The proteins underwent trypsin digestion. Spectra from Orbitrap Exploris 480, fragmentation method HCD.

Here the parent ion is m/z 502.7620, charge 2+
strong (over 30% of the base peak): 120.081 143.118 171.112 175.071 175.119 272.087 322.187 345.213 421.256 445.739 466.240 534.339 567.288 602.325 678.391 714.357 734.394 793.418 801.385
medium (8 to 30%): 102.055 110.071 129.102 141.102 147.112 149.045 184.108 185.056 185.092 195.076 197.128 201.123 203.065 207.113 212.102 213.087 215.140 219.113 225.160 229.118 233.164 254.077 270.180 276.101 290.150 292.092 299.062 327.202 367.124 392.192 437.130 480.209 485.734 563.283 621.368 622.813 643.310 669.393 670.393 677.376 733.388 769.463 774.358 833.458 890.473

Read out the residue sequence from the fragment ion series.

Converting the precursor at m/z 502.7620 (2+) to neutral mass gives 1003.509 Da.

y ladder (C-terminus first), start = water + proton (19.018):
y1 175.119: +156.101 = R
y2 322.187: +147.068 = F
y3 421.256: +99.069 = V
y4 534.339: +113.083 = L/I
y5 621.368: +87.029 = S
y6 678.391: +57.023 = G
y7 793.418: +115.027 = D
y8 890.473: +97.055 = P
Final y -> MH+: 114.04 = N

The match is NPDGSIVFR (calculated mass 1003.509 Da). Telling L from I takes more than these masses.

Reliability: very high
Matched peaks:
ion	m/z
F immonium	120.081
y1	175.119
a2	184.108
b2-NH3	195.076
b2	212.102
y2	322.187
b4-NH3	367.124
y3	421.256
y8^2+	445.739
y4	534.339
y5	621.368
y6	678.391
y7	793.418
y8	890.473
Probable co-eluting peptide: GLVGIAM[+15.9949]PTK/2 at m/z 501.79, with y1 147.112, b2 171.112, b3 270.180, b4 327.202, y3 345.213, y5 563.283, y7 733.388